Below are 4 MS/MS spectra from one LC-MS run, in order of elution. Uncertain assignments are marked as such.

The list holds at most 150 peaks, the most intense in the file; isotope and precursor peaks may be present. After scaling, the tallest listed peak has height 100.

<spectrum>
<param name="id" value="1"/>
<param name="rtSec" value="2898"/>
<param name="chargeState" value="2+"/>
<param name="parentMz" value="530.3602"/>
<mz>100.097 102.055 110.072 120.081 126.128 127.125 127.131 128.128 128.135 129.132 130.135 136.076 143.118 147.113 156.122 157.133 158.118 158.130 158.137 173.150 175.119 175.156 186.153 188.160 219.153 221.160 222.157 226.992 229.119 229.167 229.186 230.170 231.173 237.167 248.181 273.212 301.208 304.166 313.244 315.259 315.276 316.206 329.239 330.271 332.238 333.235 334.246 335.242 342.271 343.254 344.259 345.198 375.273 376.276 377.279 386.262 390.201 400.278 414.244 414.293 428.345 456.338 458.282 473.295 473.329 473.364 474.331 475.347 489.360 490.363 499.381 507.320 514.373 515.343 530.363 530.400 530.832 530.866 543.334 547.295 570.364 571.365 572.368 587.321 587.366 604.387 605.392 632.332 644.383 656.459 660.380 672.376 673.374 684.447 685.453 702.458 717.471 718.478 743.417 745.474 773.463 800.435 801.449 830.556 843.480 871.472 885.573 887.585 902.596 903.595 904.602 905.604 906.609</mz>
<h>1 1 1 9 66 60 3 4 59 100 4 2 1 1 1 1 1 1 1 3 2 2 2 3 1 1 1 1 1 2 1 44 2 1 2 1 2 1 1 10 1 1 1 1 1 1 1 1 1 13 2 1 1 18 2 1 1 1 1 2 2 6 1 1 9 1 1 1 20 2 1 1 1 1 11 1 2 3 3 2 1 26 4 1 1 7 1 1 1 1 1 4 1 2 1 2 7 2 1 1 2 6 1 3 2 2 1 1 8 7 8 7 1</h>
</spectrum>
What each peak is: -
Call: unknown

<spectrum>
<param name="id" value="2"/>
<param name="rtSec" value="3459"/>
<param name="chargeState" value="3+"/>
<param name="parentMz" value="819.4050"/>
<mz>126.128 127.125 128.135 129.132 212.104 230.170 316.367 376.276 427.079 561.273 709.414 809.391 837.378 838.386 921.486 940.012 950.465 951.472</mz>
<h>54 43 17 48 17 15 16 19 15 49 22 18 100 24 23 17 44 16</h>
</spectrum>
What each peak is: [(837.378, "b5"), (126.128, "reporter ion"), (561.273, "b3"), (129.132, "reporter ion"), (950.465, "b6"), (127.125, "reporter ion"), (838.386, "b5 iso1"), (921.486, "y6"), (709.414, "y4"), (376.276, "y1"), (809.391, "a5"), (128.135, "reporter ion"), (212.104, "internal PN"), (951.472, "b6 iso1"), (230.170, "cleaved tag")]
Call: (tmt)-SEDFELIC(cam)PNTPDTTMK(tmt)
Match probability: 90%
Modified residues: a TMT 6/10/11-plex tag on the N-terminus, carbamidomethylation on C8 and a TMT 6/10/11-plex tag on K17
Intensity explained: 91%
Bond coverage: 6 of 16

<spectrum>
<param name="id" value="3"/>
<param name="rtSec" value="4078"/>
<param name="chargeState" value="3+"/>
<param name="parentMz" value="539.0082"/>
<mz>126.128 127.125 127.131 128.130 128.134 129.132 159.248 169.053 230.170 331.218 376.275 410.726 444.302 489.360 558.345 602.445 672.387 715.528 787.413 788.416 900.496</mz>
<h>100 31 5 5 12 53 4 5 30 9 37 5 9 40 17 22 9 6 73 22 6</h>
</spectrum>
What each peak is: [(126.128, "reporter ion"), (787.413, "b5"), (129.132, "reporter ion"), (489.360, "y2"), (376.275, "y1"), (127.125, "reporter ion"), (230.170, "cleaved tag"), (602.445, "y3"), (788.416, "b5 iso1"), (128.134, "reporter ion"), (331.218, "a1"), (715.528, "y4"), (900.496, "b6"), (128.130, "reporter ion"), (127.131, "reporter ion")]
Call: (tmt)-EEEAVLLLLK(tmt)
Match probability: 75%
Not ruled out: none of these (prob. 25%)

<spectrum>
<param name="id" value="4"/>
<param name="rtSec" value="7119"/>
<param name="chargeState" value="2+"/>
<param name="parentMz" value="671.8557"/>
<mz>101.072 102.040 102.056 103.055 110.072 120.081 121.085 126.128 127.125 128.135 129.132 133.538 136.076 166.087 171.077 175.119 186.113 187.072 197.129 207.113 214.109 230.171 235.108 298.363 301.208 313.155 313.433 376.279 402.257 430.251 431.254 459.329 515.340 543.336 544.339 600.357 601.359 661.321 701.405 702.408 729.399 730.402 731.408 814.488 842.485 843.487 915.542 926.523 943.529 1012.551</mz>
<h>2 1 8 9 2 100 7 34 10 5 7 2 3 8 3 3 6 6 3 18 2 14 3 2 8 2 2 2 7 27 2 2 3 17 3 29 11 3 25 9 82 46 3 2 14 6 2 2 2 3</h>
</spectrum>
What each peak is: -
Call: unassigned

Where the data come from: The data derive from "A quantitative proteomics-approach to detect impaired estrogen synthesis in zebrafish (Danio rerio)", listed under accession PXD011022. Species sampled: Danio rerio. The sample: material: testis; time: 21 days exposure. Peptides were generated by digestion with trypsin. The mass spectrometer was Q Exactive.